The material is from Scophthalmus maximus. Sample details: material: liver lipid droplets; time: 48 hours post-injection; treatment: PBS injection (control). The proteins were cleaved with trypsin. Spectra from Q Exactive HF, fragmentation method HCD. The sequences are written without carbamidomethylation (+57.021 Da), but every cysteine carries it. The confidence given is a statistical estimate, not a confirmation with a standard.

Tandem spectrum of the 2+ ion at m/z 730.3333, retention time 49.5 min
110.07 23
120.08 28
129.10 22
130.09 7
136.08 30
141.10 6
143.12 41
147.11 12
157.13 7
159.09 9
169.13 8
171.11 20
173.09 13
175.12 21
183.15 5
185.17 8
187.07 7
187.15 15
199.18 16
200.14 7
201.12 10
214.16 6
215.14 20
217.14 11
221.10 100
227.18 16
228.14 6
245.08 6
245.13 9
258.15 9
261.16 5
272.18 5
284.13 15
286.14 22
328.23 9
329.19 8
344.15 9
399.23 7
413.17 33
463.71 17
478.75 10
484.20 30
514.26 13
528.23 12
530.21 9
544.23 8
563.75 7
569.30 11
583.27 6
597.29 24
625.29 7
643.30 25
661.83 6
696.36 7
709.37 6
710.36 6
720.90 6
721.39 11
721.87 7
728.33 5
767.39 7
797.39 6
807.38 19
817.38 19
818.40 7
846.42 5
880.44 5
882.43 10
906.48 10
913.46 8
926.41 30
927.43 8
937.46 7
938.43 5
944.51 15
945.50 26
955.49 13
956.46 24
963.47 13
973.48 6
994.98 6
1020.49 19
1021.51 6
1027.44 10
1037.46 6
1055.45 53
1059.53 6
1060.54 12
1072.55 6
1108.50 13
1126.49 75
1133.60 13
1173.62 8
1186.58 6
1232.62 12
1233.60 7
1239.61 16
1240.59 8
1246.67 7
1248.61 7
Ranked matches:
1. VALDDEPGEEALMA: high
Chemical formula: C61H98N14O25S
Theoretical neutral mass: 1458.6548 Da
Mass error: -1.9 ppm
Intensity explained: 37%
Order not shown by the fragments: V1-A2, L3-D4, P7-E9, M13-A14
Explained peaks: 221.10: y2, 1126.49: b11, 1055.45: b10, 143.12: a2, 413.17: internal EPGE, 926.41: b9, 484.20: internal PGEEA, 643.30: b6, 597.29: internal PGEEAL, 171.11: b2, 817.38: y8, 284.13: internal EPG, 514.26: b5, 1108.50: b11-H2O, 625.29: b6-H2O, 399.23: b4